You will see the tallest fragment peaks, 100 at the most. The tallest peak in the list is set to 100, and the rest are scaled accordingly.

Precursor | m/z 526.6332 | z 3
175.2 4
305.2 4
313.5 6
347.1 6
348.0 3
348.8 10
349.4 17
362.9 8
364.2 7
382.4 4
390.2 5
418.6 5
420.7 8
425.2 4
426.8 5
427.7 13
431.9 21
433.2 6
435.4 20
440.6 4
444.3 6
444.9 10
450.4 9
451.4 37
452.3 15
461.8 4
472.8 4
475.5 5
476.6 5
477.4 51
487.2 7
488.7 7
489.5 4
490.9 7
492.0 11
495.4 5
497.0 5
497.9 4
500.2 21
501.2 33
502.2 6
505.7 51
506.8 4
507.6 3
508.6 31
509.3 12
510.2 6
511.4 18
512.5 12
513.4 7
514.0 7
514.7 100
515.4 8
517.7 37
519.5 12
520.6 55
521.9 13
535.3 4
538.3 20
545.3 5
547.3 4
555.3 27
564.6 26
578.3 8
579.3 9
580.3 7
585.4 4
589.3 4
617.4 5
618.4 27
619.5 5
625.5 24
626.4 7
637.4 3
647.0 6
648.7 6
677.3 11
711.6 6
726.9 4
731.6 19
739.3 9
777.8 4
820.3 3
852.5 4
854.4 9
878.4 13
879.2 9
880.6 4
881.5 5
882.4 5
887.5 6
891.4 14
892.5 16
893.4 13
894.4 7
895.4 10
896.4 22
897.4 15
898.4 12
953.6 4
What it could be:
- [+304.2071]-FEIC[+57.0215]VSSK[+304.2071], probability 90%
Mass error: -0.2 ppm
Cleavages seen: 4 of 7
Stretches of unproven order: F1-C4
Peak identities: 362.9 = y_4 2+ | 427.7 = b_4 2+ | 451.4 = y_1 | 477.4 = b_5 2+ | 538.3 = y_2 | 625.5 = y_3 | 626.4 = y_3 isotope | 854.4 = b_4 | 953.6 = b_5

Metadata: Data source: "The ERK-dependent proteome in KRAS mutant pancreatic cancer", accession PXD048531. Source organism: Homo sapiens. The sample: material: cultured cells; health: pancreatic ductal adenocarcinoma (KRAS mutant); extract: total peptides (global proteome); multiplexed conditions: SCH772984 1 uM vs vehicle (DMSO), 1 h and 24 h; fraction: 15. Enzyme: trypsin. Fragmentation was carried out by CID, with Orbitrap Fusion Lumos as the instrument. Fragment masses are of low resolution, good to about 0.5 m/z.